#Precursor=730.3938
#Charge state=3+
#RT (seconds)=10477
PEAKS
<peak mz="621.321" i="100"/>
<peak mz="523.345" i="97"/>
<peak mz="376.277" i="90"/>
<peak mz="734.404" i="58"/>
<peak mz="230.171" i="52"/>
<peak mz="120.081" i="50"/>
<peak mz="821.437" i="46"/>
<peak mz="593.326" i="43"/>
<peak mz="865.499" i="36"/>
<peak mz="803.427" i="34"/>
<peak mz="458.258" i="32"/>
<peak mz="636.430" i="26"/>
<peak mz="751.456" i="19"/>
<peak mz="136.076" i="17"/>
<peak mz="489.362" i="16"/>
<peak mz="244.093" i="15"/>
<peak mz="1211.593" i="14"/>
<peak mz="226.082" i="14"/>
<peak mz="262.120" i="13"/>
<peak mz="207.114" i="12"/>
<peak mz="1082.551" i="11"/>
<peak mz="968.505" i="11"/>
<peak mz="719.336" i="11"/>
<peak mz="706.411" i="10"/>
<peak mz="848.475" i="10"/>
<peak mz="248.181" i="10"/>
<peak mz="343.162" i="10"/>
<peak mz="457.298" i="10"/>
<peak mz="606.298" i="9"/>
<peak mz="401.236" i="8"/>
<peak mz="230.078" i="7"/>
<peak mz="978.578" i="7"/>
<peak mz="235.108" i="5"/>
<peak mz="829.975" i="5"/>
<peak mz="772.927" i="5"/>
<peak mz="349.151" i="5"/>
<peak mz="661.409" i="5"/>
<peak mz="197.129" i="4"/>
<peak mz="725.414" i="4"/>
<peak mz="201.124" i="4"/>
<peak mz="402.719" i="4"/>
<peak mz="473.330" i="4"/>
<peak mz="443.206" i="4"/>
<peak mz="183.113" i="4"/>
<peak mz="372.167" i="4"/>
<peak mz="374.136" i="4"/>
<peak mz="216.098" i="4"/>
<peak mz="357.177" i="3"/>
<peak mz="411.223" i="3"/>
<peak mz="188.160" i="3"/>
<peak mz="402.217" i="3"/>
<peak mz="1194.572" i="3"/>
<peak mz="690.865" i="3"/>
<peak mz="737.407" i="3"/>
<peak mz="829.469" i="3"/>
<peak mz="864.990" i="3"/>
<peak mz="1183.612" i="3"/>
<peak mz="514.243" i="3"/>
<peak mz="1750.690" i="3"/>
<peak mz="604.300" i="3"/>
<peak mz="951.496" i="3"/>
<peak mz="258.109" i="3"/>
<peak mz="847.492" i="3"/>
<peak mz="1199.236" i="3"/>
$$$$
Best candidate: (tmt)-GNGYISFNELNDLFK(tmt) (confident, 99%)
PTMs: a TMT 6/10/11-plex tag on the N-terminus and a TMT 6/10/11-plex tag on K15
Formula: C95[13C]8H155N21[15N]2O29
Error: +1.2 ppm
Matched intensity: 86%
Bonds covered: 13 of 14
Protein: Plastin-2 (LCP1, P13796)
Protein positions: 25-39
Observed mass: 2188.160 Da
Residues the ladder does not order: G1-N2
Interpreted peaks: [(120.081, "imm F"), (136.076, "imm Y"), (183.113, "int IS-H2O"), (201.124, "int IS"), (207.114, "int SF-CO"), (216.098, "int NE-CO"), (226.082, "int NE-H2O"), (230.078, "int ND"), (230.171, "tag ion"), (235.108, "int SF"), (244.093, "int NE"), (262.120, "int FN"), (343.162, "int LND"), (349.151, "int SFN"), (357.177, "int NEL"), (376.277, "y1"), (401.236, "b2"), (458.258, "b3"), (523.345, "y2"), (593.326, "a4"), (604.300, "b4-NH3"), (621.321, "b4"), (636.430, "y3"), (706.411, "a5"), (734.404, "b5"), (751.456, "y4"), (803.427, "b6-H2O"), (821.437, "b6"), (847.492, "y5-H2O"), (848.475, "y5-NH3"), (865.499, "y5"), (968.505, "b7"), (978.578, "y6"), (1082.551, "b8"), (1194.572, "b9-NH3"), (1211.593, "b9")]

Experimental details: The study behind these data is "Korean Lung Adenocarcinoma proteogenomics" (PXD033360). The specimen is from Homo sapiens. Sample details: material: lung tissue; clinical group: never-smoker lung adenocarcinoma without EGFR or ALK alteration; extract: tryptic peptides, high-pH reversed-phase fraction, global proteome; fraction: 8. Protease used: trypsin. Run on Q Exactive, fragmented with HCD.